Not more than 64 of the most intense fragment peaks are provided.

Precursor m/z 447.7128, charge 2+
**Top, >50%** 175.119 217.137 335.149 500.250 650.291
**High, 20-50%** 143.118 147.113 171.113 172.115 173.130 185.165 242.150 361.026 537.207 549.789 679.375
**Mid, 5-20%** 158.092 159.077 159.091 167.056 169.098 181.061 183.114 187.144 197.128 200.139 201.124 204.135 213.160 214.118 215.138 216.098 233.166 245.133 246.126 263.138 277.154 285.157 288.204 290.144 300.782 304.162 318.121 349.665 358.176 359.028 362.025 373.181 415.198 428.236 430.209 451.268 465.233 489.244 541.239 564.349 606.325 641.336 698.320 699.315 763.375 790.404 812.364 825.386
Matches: {"MLLSDC(+57.02)R": "99%"}
Modified residues: carbamidomethylation on C6; Elemental formula: C35H63N11O12S2; Theoretical neutral mass: 893.4099 Da; Precursor mass error: +1.3 ppm; Matched intensity: 33%; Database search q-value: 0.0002; Protein match: Leucine-rich PPR motif-containing protein, mitochondrial (Lrpprc, Q5SGE0); Observed mass: 893.411 Da
Fragment assignments: [(158.092, "y1-NH3"), (175.119, "y1"), (217.137, "a2"), (245.133, "b2"), (318.121, "y2-NH3"), (335.149, "y2"), (537.207, "y4"), (650.291, "y5"), (763.375, "y6")]

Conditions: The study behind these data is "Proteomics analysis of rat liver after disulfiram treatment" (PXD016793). The sample was prepared from Rattus norvegicus. Sample details: strain: Sprague-Dawley; material: liver; treatment: disulfiram; dose: 100 mg/kg body weight; medium: standard diet; time: 12 weeks. Protease for the digest: trypsin. Precursors were fragmented using HCD; instrument: Q Exactive.